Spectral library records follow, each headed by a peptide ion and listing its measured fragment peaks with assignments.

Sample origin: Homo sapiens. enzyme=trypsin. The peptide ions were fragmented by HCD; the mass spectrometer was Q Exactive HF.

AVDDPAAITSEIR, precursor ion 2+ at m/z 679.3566
120.081(44)
129.066(13)
129.102(43)
130.065(65)
130.087(25)
136.076(43)
141.102(10)
142.122(11)
143.081(11)
143.118(87) (a2+)
147.113(44)
155.081(15)
159.092(64)
159.113(11)
166.086(27)
169.097(15)
170.060(42)
171.113(58) (b2+)
171.149(12)
173.092(11)
173.129(18)
175.119(65) (y1+)
183.112(18)
183.149(19)
185.128(12)
185.165(11)
186.087(37)
187.144(30)
197.128(28)
199.181(10)
200.139(12)
201.123(28)
211.144(30)
212.103(13)
215.139(30)
216.098(21)
218.150(11)
225.098(16)
228.135(21)
229.118(35)
234.145(22)
240.098(26)
240.134(29) (PAA internal)
243.133(30)
256.166(26) (AAI internal)
259.093(10)
268.166(13)
277.118(18)
285.158(22)
288.202(29) (y2+)
298.116(12)
329.185(13)
330.131(13) (VDD internal)
355.163(11) (DPAA internal)
357.252(28)
363.195(13)
368.156(46)
372.175(19)
385.210(19)
401.164(18) (b4+)
414.200(10)
443.218(10)
469.238(12)
479.276(24) (y9++)
504.278(14) (y4+)
514.254(10)
605.328(46) (y5+)
607.317(10)
640.290(10) (b7+)
647.291(11)
647.796(12)
648.787(16)
656.296(9)
660.304(9)
661.301(26)
662.330(12)
663.796(14)
669.801(16)
670.314(13)
681.258(18)
718.413(36) (y6+)
789.452(32) (y7+)
813.418(10)
837.384(11)
838.381(17)
860.492(21) (y8+)
888.460(9)
889.474(15)
890.466(12)
957.537(100) (y9+)
969.423(13)
970.422(16)
980.498(11)
981.482(11)
1070.464(11)
1071.461(18)
1072.577(12) (y10+)
1141.519(16)
1142.501(29)
1187.595(30) (y11+)
Est. probability: 0.99